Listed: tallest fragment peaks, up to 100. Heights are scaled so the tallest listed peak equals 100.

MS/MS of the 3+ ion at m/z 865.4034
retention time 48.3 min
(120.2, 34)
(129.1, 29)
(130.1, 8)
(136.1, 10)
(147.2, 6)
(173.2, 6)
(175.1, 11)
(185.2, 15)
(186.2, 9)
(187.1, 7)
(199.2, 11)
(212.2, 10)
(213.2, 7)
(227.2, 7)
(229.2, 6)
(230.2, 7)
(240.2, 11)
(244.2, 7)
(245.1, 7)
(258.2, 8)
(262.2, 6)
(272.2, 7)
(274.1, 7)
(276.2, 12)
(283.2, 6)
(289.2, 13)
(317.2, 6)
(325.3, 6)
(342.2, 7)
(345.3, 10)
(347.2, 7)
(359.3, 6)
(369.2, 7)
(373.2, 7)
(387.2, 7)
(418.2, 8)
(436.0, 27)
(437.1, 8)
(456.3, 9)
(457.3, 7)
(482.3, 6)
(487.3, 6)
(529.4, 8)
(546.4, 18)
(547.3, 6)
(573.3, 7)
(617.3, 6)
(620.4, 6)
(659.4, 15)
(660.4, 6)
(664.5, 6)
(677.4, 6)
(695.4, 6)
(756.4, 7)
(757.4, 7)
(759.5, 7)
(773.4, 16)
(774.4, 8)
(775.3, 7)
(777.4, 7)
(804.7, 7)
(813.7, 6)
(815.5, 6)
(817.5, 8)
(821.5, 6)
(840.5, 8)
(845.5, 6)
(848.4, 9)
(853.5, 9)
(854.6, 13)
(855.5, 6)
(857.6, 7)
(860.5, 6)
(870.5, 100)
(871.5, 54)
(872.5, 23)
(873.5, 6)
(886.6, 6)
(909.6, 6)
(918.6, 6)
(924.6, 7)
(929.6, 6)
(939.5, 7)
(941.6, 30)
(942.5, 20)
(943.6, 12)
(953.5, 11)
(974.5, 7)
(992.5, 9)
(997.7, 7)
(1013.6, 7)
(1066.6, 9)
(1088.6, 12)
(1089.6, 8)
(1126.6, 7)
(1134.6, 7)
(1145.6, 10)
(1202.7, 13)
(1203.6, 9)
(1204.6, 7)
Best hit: EKYGIDATNVGDEGGFAPNIQENR, 90%
Chemical formula: C110H168N32O41
Calculated monoisotopic mass: 2593.2045 Da
Precursor error: -6.2 ppm
Intensity explained: 47%
Bonds covered: 13 of 23
Measured neutral mass: 2593.188 Da
Order not fixed by the main ion series: E1-K2, Y3-A7, T8-N9, V10-E13, I20-Q21
Peak assignments:
  870.5 y7
  871.5 y7 13C
  120.2 imm(F)
  941.6 y8
  436.0 y7^2
  942.5 y8 13C
  546.4 y4 or b10^2
  773.4 y6
  659.4 y5
  1202.7 y11
  289.2 y2
  1088.6 y9
  175.1 y1
  1145.6 y10
  136.1 imm(Y)
  992.5 b9
  1203.6 y11 13C
  853.5 y7-NH3
  418.2 y3
  258.2 b2
  774.4 y6 13C
  1089.6 y9 13C
  759.5 b7-H2O
  777.4 b7
  272.2 y2-NH3
  756.4 y6-NH3
  230.2 a2
  660.4 y5 13C
  909.6 y17^2
  860.5 b8-H2O

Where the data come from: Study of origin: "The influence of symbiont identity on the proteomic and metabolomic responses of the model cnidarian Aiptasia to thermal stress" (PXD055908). Biological source: Exaiptasia diaphana. The sample: material: host tissue fraction (symbionts removed). Cleavage enzyme: trypsin. The instrument was Orbitrap Fusion Lumos, and the fragmentation method was HCD. Low-resolution MS/MS; allow 0.5 m/z on fragment masses.